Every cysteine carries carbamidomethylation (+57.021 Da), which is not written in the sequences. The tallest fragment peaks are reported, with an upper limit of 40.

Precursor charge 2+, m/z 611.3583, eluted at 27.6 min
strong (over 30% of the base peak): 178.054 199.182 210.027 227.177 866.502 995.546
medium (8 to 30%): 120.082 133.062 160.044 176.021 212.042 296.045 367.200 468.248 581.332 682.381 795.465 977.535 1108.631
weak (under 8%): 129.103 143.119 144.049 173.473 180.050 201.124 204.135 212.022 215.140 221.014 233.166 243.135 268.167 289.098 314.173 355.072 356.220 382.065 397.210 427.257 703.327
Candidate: LLEALTLTYGK
Confidence: 0.99
Chemical formula: C57H96N12O17 | Monoisotopic mass: 1220.7016 Da | Explained intensity: 55% | Bond coverage: 9 of 10 | Protein's organism: Kuenenia stuttgartiensis | Measured neutral mass: 1220.702 Da | Order not fixed by the main ion series: G10-K11
Annotation: {"y1-H2O": 129.103, "a2": 199.182, "y2": 204.135, "internal LT": 215.140, "b2": 227.177, "internal LE": 243.135, "internal LEA": 314.173, "b3": 356.220, "y3": 367.200, "b4": 427.257, "y4": 468.248, "y5": 581.332, "y6": 682.381, "y7": 795.465, "y8": 866.502, "y9-H2O": 977.535, "y9": 995.546, "y10": 1108.631}

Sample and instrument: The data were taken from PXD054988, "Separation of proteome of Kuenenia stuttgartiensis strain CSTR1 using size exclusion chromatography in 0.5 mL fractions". The sample was obtained from Candidatus Kuenenia stuttgartensis. Recorded for this sample: run type: fraction series; strain: CSTR1; material: cell extract; extract: size exclusion fraction F18 (0.5 mL); fraction: F18. Proteins were digested with trypsin. Setup: Orbitrap Fusion, HCD.